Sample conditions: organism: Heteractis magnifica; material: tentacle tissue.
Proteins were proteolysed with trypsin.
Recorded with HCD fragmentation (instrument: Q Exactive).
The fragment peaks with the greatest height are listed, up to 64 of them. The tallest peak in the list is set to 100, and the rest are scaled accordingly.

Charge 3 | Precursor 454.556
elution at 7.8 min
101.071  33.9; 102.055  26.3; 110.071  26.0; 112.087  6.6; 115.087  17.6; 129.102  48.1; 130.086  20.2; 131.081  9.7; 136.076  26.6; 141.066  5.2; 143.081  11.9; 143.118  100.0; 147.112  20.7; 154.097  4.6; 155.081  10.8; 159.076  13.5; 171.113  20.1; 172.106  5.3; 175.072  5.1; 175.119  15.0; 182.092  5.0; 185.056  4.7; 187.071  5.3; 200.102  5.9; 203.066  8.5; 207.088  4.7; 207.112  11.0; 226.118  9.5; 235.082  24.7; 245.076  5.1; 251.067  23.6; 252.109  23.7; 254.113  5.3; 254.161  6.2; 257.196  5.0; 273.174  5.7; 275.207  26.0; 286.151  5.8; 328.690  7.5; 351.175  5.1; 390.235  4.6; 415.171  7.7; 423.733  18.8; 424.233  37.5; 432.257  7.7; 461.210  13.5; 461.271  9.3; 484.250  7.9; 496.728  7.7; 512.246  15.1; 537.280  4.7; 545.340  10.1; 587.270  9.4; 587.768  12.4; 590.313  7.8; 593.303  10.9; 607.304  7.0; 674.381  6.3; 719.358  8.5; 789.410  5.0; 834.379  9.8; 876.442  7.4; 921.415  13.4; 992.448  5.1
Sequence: NHYASN[Deamidated]EIREK
Confidence: high
PTMs: deamidation on N6 | Monoisotopic mass: 1360.6371 Da | Intensity explained: 32% | Bonds covered: 8 of 10 | Neutral mass: 1360.646 Da | Order taken from the database: N1-H2, R9-E10
Fragment assignments: imm E (102.055), imm H (110.071), imm R-NH3 (112.087), y1-H2O (129.102), y1-NH3 (130.086), imm Y (136.076), y1 (147.112), b2-NH3 (235.082), b2 (252.109), y4^2+ (273.174), y5-H2O^2+ (328.690), b3 (415.171), y3 (432.257), y4 (545.340), y5 (674.381), y6 (789.410), y7 (876.442)